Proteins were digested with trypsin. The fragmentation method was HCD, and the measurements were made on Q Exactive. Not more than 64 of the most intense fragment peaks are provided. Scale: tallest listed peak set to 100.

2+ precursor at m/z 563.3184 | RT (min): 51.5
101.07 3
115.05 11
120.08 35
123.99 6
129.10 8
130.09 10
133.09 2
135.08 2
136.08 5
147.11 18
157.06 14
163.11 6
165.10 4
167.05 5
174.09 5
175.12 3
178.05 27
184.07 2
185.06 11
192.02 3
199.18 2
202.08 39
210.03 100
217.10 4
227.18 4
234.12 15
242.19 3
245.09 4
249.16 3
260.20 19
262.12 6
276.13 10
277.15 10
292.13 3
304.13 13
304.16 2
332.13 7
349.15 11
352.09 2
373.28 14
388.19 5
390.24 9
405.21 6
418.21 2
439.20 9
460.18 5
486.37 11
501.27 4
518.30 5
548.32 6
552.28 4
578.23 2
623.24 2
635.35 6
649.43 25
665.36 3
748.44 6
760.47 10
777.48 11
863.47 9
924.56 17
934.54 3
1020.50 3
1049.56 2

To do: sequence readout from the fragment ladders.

The uncharged mass of the precursor at m/z 563.3184 (2+) is 1124.622 Da.

y ions, from the C-terminus, starting at water plus a proton (19.018):
y1 147.11: +128.09 = K
y2 260.20: +113.09 = L/I
y3 373.28: +113.08 = L/I
y4 486.37: +113.09 = L/I
y5 649.43: +163.06 = Y
y6 777.48: +128.05 = Q
y7 924.56: +147.08 = F
Last y ion to MH+: 201.07 = a gap that may be N + S (this step gives no order)

b ions: N-terminus first, starting mass one proton (1.007):
b2 202.08: +201.07 = a gap that may be N + S (this step gives no order)
b3 349.15: +147.07 = F

Partial sequence: {201.07}FQYLLLK. L is written for L/I.

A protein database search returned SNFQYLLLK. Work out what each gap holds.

201.07 Da is SN, whose residues add up to 201.075.
The peptide's calculated mass is 1124.623 Da.

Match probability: 99%
Marked peaks: 147.11 y1+ +K, 260.20 y2+ +L, 373.28 y3+ +L, 486.37 y4+ +L, 649.43 y5+ +Y, 777.48 y6+ +Q, 924.56 y7+ +F, 202.08 b2+ +SN, 349.15 b3+ +F, 129.10 y1-H2O+, 130.09 y1-NH3+, 242.19 y2-H2O+, 760.47 y6-NH3+, 184.07 b2-H2O+, 185.06 b2-NH3+, 332.13 b3-NH3+, 460.18 b4-NH3+, 623.24 b5-NH3+, 174.09 a2+, 199.18 internal LL-CO, 227.18 internal LL, 234.12 internal NF-CO, 249.16 internal YL-CO, 262.12 internal NF, 276.13 internal FQ, 277.15 internal YL, 292.13 internal QY, 390.24 internal YLL, 405.21 internal QYL, 439.20 internal FQY, 518.30 internal QYLL, 101.07 Imm-Q, 120.08 Imm-F, 136.08 Imm-Y